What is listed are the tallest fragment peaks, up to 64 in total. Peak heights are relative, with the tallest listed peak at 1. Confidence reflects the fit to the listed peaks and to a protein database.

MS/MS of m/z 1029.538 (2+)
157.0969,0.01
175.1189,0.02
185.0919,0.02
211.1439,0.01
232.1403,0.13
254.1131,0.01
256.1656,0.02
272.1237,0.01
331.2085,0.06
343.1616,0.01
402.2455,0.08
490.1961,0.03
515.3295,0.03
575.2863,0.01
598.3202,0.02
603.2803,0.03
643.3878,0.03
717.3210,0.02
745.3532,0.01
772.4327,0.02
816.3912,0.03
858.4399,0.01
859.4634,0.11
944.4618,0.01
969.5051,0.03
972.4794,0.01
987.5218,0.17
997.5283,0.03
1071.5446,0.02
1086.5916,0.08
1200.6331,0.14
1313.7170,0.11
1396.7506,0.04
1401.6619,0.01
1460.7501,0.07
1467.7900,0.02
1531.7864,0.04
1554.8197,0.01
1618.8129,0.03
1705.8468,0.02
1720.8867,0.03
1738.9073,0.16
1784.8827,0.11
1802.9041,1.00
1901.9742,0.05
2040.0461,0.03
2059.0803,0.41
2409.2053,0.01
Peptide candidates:
1. VGVPSSAM(ox)LNVQSEQLAVGR	secure, 99%
Formula: C86H148N26O30S; Monoisotopic mass: 2057.0575 Da; Share of listed intensity explained: 82%; Backbone bonds with an ion: 18 of 19
Fragment ions:
y17	1802.90
y9	987.52
y17-64	1738.91
y11	1200.63
y2	232.14
y8	859.46
y17-18	1784.88
y12	1313.72
y10	1086.59
y4	402.25
y13	1460.75
y3	331.21
y18	1901.97
y14	1531.79
y13-64	1396.75
y6	643.39
y15	1618.81
y5	515.33
y9-18	969.51
int. PSSAM(ox)	490.20
int. PSSAM(ox)L	603.28
y1	175.12
y7	772.43
y16	1705.85
b11	1071.54
y14-64	1467.79
b7	598.32
int. PS	185.09
b3	256.17
b2	157.10
b9	858.44
y15-64	1554.82
b8	745.35
int. PSS	272.12
int. PSS-18	254.11
b10	972.48
int. PSSA	343.16

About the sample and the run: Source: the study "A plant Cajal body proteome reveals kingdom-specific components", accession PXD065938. Organism: Nicotiana benthamiana. The sample was digested using trypsin. Where isotope peaks gave a fragment's charge, it was converted to its singly charged m/z.